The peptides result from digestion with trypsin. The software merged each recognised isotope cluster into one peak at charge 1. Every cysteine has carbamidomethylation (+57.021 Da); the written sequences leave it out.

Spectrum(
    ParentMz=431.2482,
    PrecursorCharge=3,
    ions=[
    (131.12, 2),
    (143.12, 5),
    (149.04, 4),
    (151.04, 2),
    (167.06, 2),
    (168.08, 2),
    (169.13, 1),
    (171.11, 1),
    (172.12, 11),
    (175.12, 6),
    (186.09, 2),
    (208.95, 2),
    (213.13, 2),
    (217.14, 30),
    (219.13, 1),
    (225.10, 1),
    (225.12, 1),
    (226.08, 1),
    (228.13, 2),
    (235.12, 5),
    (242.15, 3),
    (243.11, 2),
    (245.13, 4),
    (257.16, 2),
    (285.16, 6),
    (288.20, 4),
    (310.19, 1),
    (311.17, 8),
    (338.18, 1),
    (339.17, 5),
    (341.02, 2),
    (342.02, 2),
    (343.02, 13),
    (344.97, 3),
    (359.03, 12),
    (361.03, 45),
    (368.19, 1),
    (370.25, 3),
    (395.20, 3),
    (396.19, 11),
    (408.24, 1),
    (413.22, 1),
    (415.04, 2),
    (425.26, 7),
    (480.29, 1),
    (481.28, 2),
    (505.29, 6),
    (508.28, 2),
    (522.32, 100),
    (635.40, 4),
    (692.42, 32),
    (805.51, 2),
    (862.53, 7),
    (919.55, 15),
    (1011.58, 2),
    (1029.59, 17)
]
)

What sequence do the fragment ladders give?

Precursor: m/z 431.2482; charge: 3+; neutral mass: 1290.723 Da.

y ladder from the C-terminus, baseline water + proton = 19.018:
y1 175.12: +156.10 = R
y2 288.20: +113.08 = L/I
y3 425.26: +137.06 = H
y4 522.32: +97.06 = P
y5 635.40: +113.08 = L/I
y6 692.42: +57.02 = G
y7 805.51: +113.09 = L/I
y8 862.53: +57.02 = G
y9 919.55: +57.02 = G
Delta (MH+ - last y): 372.18 = a stretch that the mass alone does not identify

So far the sequence reads [372.18]GGLGLPHLR, with masses in place of the unread parts. Read L as L or I.

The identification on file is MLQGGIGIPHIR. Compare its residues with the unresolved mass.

372.18 = MLQ (calculated 372.183)
The peptide's calculated mass is 1290.723 Da.

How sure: very high
Fragment annotation: internal GI-CO at 143.12, internal GI at 171.11, y1 at 175.12, internal QG at 186.09, y3^2+ at 213.13, a2 at 217.14, internal GGI at 228.13, internal PH at 235.12, internal LQ at 242.15, internal QGG at 243.11, b2 at 245.13, internal GGIG at 285.16, y2 at 288.20, y3-NH3 at 408.24, y3 at 425.26, y4-NH3 at 505.29, y4 at 522.32, y5 at 635.40, y6 at 692.42, y7 at 805.51, y8 at 862.53, y9 at 919.55